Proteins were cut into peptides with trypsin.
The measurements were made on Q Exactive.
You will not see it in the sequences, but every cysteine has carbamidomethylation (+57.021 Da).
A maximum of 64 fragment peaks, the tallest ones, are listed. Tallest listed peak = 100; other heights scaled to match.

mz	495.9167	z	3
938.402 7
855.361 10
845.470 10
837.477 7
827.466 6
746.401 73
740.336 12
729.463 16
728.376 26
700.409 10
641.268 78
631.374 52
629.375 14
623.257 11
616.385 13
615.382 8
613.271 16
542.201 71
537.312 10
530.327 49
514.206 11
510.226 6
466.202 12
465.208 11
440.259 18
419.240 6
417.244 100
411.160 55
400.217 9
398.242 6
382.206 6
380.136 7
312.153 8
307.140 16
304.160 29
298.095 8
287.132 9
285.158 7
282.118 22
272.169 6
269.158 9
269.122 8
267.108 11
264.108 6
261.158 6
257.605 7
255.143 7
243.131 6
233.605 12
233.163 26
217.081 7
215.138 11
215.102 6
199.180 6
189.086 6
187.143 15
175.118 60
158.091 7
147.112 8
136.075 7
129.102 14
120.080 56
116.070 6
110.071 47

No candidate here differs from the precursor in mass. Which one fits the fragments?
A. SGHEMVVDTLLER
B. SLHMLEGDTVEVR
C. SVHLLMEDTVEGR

Option A, SGHEMVVDTLLER. b and y ions matched in the spectrum: 13 for A, 1 for B and 1 for C.

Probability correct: 99%
Explained peaks: 417.244 = y(3), 641.268 = b(6), 746.401 = y(6), 542.201 = b(5), 175.118 = y(1), 411.160 = b(4), 631.374 = y(5), 530.327 = y(4), 110.071 = imm H, 304.160 = y(2), 282.118 = b(3), 613.271 = a(6), 187.143 = int(TL-CO), 740.336 = b(7), 215.138 = int(TL), 267.108 = int(HE), 514.206 = a(5), 623.257 = b(6)-H2O, 855.361 = b(8), 845.470 = y(7), 287.132 = y(2)-NH3, 400.217 = y(3)-NH3, 158.091 = y(1)-NH3, 938.402 = b(9)-H2O, 217.081 = int(DT), 215.102 = int(VD), 243.131 = int(LE), 264.108 = b(3)-H2O, 827.466 = y(7)-H2O, 189.086 = int(DT-CO)